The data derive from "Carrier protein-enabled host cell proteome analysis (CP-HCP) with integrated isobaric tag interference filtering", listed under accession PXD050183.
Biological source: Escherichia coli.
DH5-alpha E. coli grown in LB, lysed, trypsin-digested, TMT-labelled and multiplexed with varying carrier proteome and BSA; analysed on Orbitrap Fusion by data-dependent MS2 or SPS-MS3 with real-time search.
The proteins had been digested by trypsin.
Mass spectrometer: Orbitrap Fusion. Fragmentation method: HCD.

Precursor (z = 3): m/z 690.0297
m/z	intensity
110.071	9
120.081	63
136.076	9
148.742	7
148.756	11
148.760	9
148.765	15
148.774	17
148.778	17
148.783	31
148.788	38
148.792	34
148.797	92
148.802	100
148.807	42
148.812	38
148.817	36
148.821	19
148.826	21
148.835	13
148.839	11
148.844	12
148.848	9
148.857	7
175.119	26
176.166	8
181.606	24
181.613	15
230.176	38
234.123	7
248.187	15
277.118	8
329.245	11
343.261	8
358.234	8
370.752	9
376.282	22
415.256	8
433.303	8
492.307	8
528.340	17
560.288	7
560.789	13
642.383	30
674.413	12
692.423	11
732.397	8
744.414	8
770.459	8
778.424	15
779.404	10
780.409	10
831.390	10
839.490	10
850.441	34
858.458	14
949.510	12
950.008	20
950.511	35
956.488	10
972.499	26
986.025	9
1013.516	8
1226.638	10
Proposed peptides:
- (+229.16)-QGLNSENFVAFNLTER (0.99)
Mods: a TMT 6/10/11-plex tag on the N-terminus; Monoisotopic mass: 2067.0588 Da; Bond coverage: 10 of 15; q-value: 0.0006; Source protein: Phosphoenolpyruvate carboxykinase (ATP) (pckA, Q8X733); Protein positions: 183-198; Neutral mass: 2067.067 Da; Specificity: one end was not made by the enzyme
Fragment matches: 120.08 [Imm-F]; 175.12 [y1]; 358.23 [b1]; 415.26 [b2]; 528.34 [b3]; 642.38 [b4]; 779.40 [y6]; 850.44 [y7]; 858.46 [b6]; 949.51 [y8]; 972.50 [b7]